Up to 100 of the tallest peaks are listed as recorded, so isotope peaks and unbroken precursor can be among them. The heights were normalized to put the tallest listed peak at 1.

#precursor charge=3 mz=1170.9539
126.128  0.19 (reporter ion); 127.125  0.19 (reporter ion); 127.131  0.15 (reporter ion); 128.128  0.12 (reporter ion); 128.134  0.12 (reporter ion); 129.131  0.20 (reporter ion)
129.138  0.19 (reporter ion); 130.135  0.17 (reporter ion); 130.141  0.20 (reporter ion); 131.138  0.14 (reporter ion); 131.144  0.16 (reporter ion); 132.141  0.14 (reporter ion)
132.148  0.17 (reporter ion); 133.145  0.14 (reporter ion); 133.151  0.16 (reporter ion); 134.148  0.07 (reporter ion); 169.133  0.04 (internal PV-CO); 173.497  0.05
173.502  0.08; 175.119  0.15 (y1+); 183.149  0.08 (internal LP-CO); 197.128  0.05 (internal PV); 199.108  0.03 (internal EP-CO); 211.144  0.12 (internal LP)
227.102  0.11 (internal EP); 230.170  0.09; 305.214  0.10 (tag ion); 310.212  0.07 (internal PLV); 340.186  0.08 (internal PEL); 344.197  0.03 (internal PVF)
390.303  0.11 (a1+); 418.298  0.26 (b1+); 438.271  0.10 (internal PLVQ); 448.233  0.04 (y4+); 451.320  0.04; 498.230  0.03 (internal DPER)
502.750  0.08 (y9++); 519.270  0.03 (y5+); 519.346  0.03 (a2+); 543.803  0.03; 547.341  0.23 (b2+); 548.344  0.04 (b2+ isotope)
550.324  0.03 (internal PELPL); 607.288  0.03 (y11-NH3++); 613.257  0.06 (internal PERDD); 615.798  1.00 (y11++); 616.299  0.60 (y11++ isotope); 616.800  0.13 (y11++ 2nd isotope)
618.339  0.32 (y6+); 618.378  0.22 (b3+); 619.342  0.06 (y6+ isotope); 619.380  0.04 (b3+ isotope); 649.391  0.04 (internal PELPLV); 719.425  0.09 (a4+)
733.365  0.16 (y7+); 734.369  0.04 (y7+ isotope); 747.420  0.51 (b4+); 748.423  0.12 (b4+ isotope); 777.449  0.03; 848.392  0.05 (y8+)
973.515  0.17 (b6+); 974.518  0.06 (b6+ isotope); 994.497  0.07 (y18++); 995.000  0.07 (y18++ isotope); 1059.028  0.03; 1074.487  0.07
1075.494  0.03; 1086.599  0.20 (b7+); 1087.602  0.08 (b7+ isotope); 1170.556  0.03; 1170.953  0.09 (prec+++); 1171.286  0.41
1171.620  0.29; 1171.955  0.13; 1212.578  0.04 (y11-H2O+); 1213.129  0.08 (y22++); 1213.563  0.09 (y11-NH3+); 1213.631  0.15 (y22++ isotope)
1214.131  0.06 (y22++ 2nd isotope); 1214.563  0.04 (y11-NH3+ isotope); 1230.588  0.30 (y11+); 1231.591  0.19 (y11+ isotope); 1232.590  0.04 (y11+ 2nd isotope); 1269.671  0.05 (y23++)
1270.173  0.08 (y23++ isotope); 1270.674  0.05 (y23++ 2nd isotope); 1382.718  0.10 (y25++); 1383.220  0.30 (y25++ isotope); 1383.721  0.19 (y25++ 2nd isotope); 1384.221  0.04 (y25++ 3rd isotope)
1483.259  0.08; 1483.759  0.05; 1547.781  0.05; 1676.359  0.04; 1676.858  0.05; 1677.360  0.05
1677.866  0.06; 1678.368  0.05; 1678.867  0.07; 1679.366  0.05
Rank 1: (+304.21)-LEAEPELPLVQPVFVTVDPERDDVAAMAR - very high
Mods: a TMTpro tag on the N-terminus
Theoretical neutral mass: 3509.8401 Da
Precursor error: -0.1 ppm
Intensity explained: 85%
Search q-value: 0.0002

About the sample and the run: The biological source of the sample is Rattus norvegicus. Conditions of this sample: material: whole brain. The proteins underwent trypsin digestion. Instrument: Orbitrap Fusion, HCD.